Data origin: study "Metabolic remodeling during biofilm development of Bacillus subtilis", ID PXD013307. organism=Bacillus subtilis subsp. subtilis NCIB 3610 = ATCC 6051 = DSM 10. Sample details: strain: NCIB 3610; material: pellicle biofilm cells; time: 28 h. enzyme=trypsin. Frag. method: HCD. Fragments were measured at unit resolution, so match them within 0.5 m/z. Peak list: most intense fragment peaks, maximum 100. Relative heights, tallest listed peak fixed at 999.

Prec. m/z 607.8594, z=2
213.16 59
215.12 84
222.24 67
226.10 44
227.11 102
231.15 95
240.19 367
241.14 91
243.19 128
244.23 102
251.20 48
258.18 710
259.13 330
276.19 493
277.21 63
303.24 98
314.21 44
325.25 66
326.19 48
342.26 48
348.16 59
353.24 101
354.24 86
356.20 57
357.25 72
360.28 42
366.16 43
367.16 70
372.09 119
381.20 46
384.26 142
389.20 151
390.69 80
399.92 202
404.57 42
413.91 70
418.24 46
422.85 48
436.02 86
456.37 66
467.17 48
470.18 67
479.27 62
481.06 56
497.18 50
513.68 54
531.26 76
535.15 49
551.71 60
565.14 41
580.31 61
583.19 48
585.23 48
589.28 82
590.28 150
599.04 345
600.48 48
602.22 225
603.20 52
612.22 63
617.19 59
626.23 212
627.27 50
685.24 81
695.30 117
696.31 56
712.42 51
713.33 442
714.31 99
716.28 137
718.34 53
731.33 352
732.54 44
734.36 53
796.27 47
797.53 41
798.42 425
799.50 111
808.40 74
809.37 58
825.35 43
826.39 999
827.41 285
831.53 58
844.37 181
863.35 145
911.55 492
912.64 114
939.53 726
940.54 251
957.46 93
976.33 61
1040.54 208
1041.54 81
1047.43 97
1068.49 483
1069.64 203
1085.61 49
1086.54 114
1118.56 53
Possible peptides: {"INRLESLIEK": "99%"}
Modified residues: none; Explained intensity: 41%; Cleavages seen: 7 of 9; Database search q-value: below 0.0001; Taxon: Bacillus subtilis; Observed mass: 1213.704 Da; Stretches of unproven order: I1-R3
Explained peaks: 276.19 y2 | 356.20 a3 | 366.16 b3-H2O | 367.16 b3-NH3 | 372.09 y3-NH3 | 384.26 b3 | 389.20 y3 | 479.27 b4-H2O | 497.18 b4 | 589.28 y5 | 599.04 parent-H2O(2+) | 626.23 b5 | 627.27 b5 13C | 695.30 b6-H2O | 713.33 b6 | 714.31 b6 13C | 718.34 y6 | 808.40 b7-H2O | 826.39 b7 | 827.41 b7 13C | 831.53 y7 | 939.53 b8 | 940.54 b8 13C | 1068.49 b9 | 1069.64 b9 13C